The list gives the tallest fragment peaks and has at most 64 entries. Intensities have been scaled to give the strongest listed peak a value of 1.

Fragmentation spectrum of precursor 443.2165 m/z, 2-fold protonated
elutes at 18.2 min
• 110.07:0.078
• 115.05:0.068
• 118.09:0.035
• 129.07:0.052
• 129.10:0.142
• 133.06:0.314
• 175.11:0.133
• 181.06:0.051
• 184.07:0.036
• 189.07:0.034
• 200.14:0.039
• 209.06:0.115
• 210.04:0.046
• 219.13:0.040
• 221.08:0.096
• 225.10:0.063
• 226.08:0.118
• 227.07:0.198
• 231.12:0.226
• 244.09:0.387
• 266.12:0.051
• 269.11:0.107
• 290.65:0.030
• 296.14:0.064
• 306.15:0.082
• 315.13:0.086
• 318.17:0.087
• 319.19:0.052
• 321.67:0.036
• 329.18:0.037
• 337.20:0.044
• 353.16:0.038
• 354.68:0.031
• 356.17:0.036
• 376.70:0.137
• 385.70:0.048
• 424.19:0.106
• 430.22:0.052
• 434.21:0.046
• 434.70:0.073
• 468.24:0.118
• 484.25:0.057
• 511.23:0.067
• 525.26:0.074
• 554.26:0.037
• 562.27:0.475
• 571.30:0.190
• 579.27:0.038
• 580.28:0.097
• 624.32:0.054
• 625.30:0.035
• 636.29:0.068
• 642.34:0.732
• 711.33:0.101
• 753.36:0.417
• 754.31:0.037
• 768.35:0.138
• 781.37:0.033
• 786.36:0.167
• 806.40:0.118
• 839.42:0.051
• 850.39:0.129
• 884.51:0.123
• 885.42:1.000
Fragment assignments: 118.09 y1 +V, 175.11 y2 +G, 306.15 y3 +M, 571.30 y5 +KH, 642.34 y6 +A, 321.67 y6^2+, 385.70 y7^2+ +Q, 244.09 b2 +DQ, 315.13 b3 +A, 580.28 b5 +KH, 290.65 b5^2+, 711.33 b6 +M, 356.17 b6^2+, 768.35 b7 +G, 226.08 b2-H2O, 227.07 b2-NH3, 562.27 b5-H2O, 434.21 precursor-H2O^2+, 434.70 precursor-NH3^2+, 885.42 precursor, 189.07 int(MG), 200.14 int(AK), 269.11 int(HM), 337.20 int(AKH), 468.24 int(AKHM), 110.07 imm. H
Call: DQAKHMGV, 99%
Modifications: none
Elemental formula: C36H60N12O12S
Precursor error: +1.1 ppm
Intensity explained: 57%
Bonds covered: 6 of 7
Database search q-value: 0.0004
Neutral mass: 884.418 Da

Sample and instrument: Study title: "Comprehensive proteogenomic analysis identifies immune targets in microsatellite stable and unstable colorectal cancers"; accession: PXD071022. The specimen is from Homo sapiens. Sample conditions: material: primary tumor tissue (colon); clinical group: colorectal adenocarcinoma; extract: HLA class I peptides (W6/32 immunoprecipitation). These peptides were analyzed without prior protease digestion. Which instrument? Orbitrap Ascend.